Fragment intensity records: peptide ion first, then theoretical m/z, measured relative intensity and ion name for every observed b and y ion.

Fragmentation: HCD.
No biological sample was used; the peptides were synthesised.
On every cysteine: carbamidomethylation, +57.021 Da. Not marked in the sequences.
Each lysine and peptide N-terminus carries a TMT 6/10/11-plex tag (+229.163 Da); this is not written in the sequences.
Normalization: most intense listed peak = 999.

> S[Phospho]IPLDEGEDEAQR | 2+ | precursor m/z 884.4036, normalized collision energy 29
<pre>
835.416 ... 999 <b5>,
1258.555 ... 240 <y11>,
503.257 ... 160 <y4>,
397.169 ... 140 <b1>,
933.391 ... 140 <y8>,
175.119 ... 70 <y1>,
374.215 ... 60 <y3>,
804.348 ... 60 <y7>,
1371.639 ... 40 <y12>,
618.284 ... 30 <y5>,
1048.418 ... 30 <y9>,
510.253 ... 20 <b2>,
629.781 ... 20 <y11^2>,
720.389 ... 20 <b4>,
964.459 ... 20 <b6>,
303.178 ... 10 <y2>,
1161.502 ... 10 <y10>
</pre>

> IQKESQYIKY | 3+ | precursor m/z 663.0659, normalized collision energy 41
<pre>
586.856 ... 999 <b6^2>,
539.339 ... 919 <y2>,
668.387 ... 859 <b7^2>,
652.423 ... 529 <y3>,
815.486 ... 529 <y4>,
343.254 ... 509 <b1>,
471.313 ... 360 <b2>,
479.310 ... 340 <b4^2>,
1030.577 ... 330 <y6>,
724.929 ... 320 <b8^2>,
522.826 ... 310 <b5^2>,
822.972 ... 310 <y9^2>,
943.545 ... 240 <y5>,
1172.704 ... 240 <b6>,
1335.767 ... 210 <b7>,
1159.620 ... 200 <y7>,
957.613 ... 160 <b4>,
758.942 ... 140 <y8^2>,
1044.645 ... 120 <b5>,
414.789 ... 100 <b3^2>,
182.081 ... 50 <y1>
</pre>

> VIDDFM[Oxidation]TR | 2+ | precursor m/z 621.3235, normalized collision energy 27
<pre>
672.377 ... 999 <b4>,
570.270 ... 759 <y4>,
557.350 ... 599 <b3>,
685.297 ... 460 <y5>,
329.239 ... 280 <b1>,
913.408 ... 180 <y7>,
175.119 ... 140 <y1>,
819.445 ... 100 <b5>,
442.323 ... 90 <b2>,
800.324 ... 90 <y6>,
966.480 ... 80 <b6>,
1067.528 ... 70 <b7>,
276.167 ... 40 <y2>
</pre>

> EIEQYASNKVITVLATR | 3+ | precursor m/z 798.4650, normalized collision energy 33
<pre>
761.419 ... 999 <b9^2>,
810.953 ... 918 <b10^2>,
175.119 ... 779 <y1>,
359.213 ... 779 <b1>,
867.496 ... 674 <b11^2>,
1018.091 ... 593 <y16^2>,
897.028 ... 534 <y14^2>,
601.339 ... 500 <b3>,
773.488 ... 465 <y7>,
751.467 ... 453 <y12^2>,
715.948 ... 441 <y11^2>,
832.998 ... 430 <y13^2>,
961.549 ... 430 <y15^2>,
729.398 ... 418 <b4>,
967.554 ... 418 <b13^2>,
472.297 ... 383 <b2>,
918.019 ... 383 <b12^2>,
660.404 ... 325 <y6>,
872.556 ... 325 <y8>,
1110.138 ... 325 <b16^2>,
1024.096 ... 290 <b14^2>,
672.432 ... 279 <y10^2>,
1059.614 ... 279 <b15^2>,
892.461 ... 267 <b5>,
615.411 ... 209 <y9^2>,
963.498 ... 197 <b6>,
460.288 ... 174 <y4>,
347.204 ... 151 <y3>,
559.356 ... 93 <y5>,
276.167 ... 58 <y2>,
1430.889 ... 58 <y11>
</pre>

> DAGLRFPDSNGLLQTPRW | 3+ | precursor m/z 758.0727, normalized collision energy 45
<pre>
473.256 ... 999 <b3>,
680.346 ... 949 <b11^2>,
345.197 ... 779 <b1>,
551.298 ... 719 <b8^2>,
371.724 ... 519 <b5^2>,
586.340 ... 440 <b4>,
736.888 ... 360 <b12^2>,
416.234 ... 330 <b2>,
458.251 ... 330 <y3>,
1171.622 ... 280 <y10>,
651.836 ... 190 <b10^2>,
793.430 ... 180 <b13^2>,
687.357 ... 170 <y5>,
800.441 ... 160 <y6>,
986.562 ... 140 <b7>,
1383.702 ... 140 <y12>,
445.258 ... 120 <b6^2>,
594.814 ... 120 <b9^2>,
1084.590 ... 110 <y9>,
559.299 ... 100 <y4>,
970.547 ... 100 <y8>,
1286.649 ... 100 <y11>,
857.460 ... 90 <b14^2>,
964.510 ... 70 <y17^2>,
1101.589 ... 70 <b8>,
205.097 ... 50 <y1>,
361.198 ... 50 <y2>,
493.785 ... 40 <b7^2>
</pre>

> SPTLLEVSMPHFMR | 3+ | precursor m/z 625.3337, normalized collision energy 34
<pre>
628.387 ... 999 <b4>,
687.340 ... 939 <y5>,
870.513 ... 500 <b6>,
905.412 ... 430 <y7>,
741.471 ... 400 <b5>,
344.173 ... 360 <y5^2>,
515.303 ... 290 <b3>,
1004.480 ... 160 <y8>,
453.228 ... 150 <y3>,
818.380 ... 140 <y6>,
295.647 ... 120 <y4^2>,
1133.523 ... 120 <y9>,
317.202 ... 100 <b1>,
590.287 ... 100 <y4>,
175.119 ... 70 <y1>,
1056.614 ... 70 <b8>,
306.159 ... 50 <y2>,
409.694 ... 40 <y6^2>,
502.744 ... 40 <y8^2>,
969.582 ... 40 <b7>,
1246.607 ... 20 <y10>,
567.265 ... 10 <y9^2>,
711.387 ... 10 <b11^2>,
1187.654 ... 10 <b9>
</pre>

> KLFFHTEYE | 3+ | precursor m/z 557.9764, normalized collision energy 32
<pre>
497.828 ... 999 <b4^2>,
566.358 ... 669 <b5^2>,
311.124 ... 390 <y2>,
681.403 ... 350 <b7^2>,
424.294 ... 280 <b3^2>,
616.881 ... 180 <b6^2>,
148.060 ... 160 <y1>,
994.649 ... 50 <b4>,
350.760 ... 40 <b2^2>,
294.218 ... 30 <b1^2>,
847.581 ... 30 <b3>,
587.428 ... 20 <b1>,
678.273 ... 10 <y5>,
762.934 ... 10 <b8^2>
</pre>